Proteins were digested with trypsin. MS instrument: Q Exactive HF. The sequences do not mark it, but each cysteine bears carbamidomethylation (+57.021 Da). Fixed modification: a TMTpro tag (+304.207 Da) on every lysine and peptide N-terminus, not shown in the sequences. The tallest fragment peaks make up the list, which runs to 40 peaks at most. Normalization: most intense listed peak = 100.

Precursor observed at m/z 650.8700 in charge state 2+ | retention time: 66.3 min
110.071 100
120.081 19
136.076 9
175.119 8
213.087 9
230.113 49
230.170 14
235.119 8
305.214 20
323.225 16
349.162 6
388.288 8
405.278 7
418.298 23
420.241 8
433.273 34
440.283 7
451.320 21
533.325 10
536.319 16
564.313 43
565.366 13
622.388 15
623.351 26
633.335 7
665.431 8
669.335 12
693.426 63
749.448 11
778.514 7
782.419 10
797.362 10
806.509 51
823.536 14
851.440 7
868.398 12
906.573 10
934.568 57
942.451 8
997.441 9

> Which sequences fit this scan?
LFGALQHPN
Confidence in the match: secure

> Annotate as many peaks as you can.
110.071 immonium H; 693.426 b4; 934.568 b6; 806.509 b5; 230.113 y2; 418.298 b1; 305.214 cleaved tag; 120.081 immonium F; 536.319 b7++; 622.388 b3; 565.366 b2; 906.573 a6; 213.087 y2-NH3; 235.119 internal HP; 665.431 a4; 778.514 a5; 349.162 y3-H2O

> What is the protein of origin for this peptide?
Mitogen-activated protein kinase kinase kinase 10 (Map3k10, D3ZG83), residues 148 to 156 (other genes whose proteins hold it: 1).